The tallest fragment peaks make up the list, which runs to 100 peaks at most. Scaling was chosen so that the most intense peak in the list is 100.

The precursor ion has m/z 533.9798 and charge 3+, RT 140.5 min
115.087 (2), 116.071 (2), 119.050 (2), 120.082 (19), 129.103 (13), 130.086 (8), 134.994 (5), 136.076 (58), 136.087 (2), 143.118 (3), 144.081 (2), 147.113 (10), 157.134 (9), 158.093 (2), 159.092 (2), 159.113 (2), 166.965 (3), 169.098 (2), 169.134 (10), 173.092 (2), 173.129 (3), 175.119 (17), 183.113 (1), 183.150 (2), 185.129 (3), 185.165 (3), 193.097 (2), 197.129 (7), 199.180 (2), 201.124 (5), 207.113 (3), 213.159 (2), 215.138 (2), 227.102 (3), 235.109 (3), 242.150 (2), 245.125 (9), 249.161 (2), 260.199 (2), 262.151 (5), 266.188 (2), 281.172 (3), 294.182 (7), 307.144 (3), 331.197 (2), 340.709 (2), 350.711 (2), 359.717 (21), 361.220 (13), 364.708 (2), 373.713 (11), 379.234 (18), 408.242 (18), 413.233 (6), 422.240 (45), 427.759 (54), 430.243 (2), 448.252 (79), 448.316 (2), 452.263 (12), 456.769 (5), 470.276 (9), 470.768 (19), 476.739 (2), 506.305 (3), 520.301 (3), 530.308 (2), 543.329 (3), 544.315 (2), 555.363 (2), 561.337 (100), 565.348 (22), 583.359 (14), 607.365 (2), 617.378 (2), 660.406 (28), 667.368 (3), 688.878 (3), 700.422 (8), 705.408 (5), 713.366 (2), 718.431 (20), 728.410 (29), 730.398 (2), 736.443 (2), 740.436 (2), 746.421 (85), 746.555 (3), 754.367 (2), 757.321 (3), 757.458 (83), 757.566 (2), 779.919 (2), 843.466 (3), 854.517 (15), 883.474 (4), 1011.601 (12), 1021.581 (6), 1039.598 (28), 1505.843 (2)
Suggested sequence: EALRLYPPVISVSR
Certainty: very strong, 99%
Alternative assignments: none close
Mods: none
Elemental formula: C73H122N20O20
Precursor error: +2.0 ppm
Bonds covered: 11 of 13
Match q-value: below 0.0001
From protein: Cytochrome P450 4A14 (Cyp4a14, O35728)
Residues: 375-388
Organism: Mus musculus
Neutral mass: 1598.918 Da
Stretches of unproven order: E1-A2, L3-R4
Marked peaks:
136.076	immonium Y
157.134	int AL-CO
158.093	y1-NH3
169.134	int PV-CO
173.092	a2
173.129	int IS-CO
175.119	y1
183.113	int IS-H2O
185.129	int AL
185.165	int VI-CO
197.129	int PV
201.124	int IS
213.159	int VI
245.125	y2-NH3
262.151	y2
281.172	y5++
294.182	int PPV
361.220	y3
364.708	b6-H2O++
373.713	b6++
379.234	y7++
413.233	b7-H2O++
422.240	b7++
427.759	y8++
430.243	y4-H2O
448.252	y4
452.263	b4-H2O
470.276	b4
470.768	b8++
520.301	b9++
530.308	int RLYP
543.329	y5-H2O
544.315	y5-NH3
555.363	a5
561.337	y5
565.348	b5-H2O
583.359	b5
660.406	y6
700.422	y12++
718.431	a6
728.410	b6-H2O
740.436	y7-NH3
746.421	b6
757.458	y7
854.517	y8
1011.601	a9
1021.581	b9-H2O
1039.598	b9

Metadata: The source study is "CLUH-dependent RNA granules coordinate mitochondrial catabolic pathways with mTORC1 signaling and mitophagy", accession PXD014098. This one is from Mus musculus. Sample details: material: primary hepatocytes; genotype: liver-specific Cluh knockout. Digestion was done with trypsin. Instrument: Q Exactive; fragmentation: HCD.